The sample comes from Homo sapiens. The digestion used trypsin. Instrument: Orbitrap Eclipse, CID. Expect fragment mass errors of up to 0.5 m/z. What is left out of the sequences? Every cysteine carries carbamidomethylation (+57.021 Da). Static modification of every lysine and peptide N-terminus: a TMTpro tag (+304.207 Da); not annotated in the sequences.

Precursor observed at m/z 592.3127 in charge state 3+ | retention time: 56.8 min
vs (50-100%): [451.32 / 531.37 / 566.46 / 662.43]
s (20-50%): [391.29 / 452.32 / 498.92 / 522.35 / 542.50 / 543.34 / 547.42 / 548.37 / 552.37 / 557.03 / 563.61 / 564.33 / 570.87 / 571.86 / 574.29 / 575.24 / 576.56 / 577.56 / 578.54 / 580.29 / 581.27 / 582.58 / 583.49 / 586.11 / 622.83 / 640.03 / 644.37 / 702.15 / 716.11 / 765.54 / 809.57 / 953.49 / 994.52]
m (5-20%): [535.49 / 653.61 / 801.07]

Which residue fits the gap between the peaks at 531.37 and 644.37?
Gap: 113.00 | Match: leucine or isoleucine (L/I) | Residue mass: 113.08

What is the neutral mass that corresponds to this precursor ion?
1773.916 Da, found by subtracting 1.00728 from the m/z and multiplying the difference by 3.

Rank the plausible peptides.
EGISMGDHLWVAR (prob. 0.99)

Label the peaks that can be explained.
391.29 y(6) 2+ or y(10) 3+ | 531.37 y(4) | 566.46 b(8) 2+ | 622.83 b(9) 2+ | 644.37 y(5) | 716.11 b(10) 2+ | 765.54 b(11) 2+ | 801.07 b(12) 2+ | 953.49 y(8) | 994.52 b(7)